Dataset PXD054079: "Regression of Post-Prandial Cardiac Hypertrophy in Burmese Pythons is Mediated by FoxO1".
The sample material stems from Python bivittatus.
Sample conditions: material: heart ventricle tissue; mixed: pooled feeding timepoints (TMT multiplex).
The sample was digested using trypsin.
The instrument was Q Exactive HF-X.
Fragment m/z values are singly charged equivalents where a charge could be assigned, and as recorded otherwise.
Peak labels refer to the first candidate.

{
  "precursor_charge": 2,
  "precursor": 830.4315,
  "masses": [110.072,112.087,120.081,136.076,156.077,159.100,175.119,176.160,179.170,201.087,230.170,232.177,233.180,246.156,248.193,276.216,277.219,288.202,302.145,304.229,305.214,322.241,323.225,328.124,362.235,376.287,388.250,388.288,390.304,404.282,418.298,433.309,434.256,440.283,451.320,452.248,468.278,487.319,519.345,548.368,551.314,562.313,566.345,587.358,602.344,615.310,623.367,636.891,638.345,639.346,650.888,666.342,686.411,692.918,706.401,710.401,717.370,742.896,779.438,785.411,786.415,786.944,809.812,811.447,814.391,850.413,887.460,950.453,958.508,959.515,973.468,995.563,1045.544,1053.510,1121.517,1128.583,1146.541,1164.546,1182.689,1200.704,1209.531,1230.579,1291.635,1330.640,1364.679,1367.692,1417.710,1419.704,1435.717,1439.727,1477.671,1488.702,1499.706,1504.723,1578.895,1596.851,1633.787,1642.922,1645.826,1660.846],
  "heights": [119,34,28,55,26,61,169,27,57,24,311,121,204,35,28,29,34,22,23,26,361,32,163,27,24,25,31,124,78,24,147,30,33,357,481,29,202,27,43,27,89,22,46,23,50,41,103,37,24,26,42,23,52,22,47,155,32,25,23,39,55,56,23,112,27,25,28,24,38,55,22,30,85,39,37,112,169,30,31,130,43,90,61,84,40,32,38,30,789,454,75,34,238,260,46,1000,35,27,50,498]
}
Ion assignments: 451.320 -> y1 | 305.214 -> tag ion | 440.283 -> a1 | 468.278 -> b1 | 710.401 -> y4 | 811.447 -> y5 | 1128.583 -> y8-CH4SO | 623.367 -> y3 | 551.314 -> b2-CH4SO | 1045.544 -> y7 | 136.076 -> Y immonium | 566.345 -> y2 | 1209.531 -> b8 | 615.310 -> b2 | 785.411 -> b4-CH4SO | 958.508 -> y6 | 433.309 -> y1-H2O | 120.081 -> F immonium | 950.453 -> b5 | 638.345 -> b3-CH4SO
Peptide: [TMTpro]-YM[Oxidation]SFTSGDK[TMTpro] - 0.99
Mods: a TMTpro tag on the N-terminus, oxidation on M2 and a TMTpro tag on K9
Molecular formula: C61[13C]14H116N12[15N]4O23S
Precursor mass error: +0.8 ppm
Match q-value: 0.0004
Taxon: Python bivittatus
Measured neutral mass: 1658.848 Da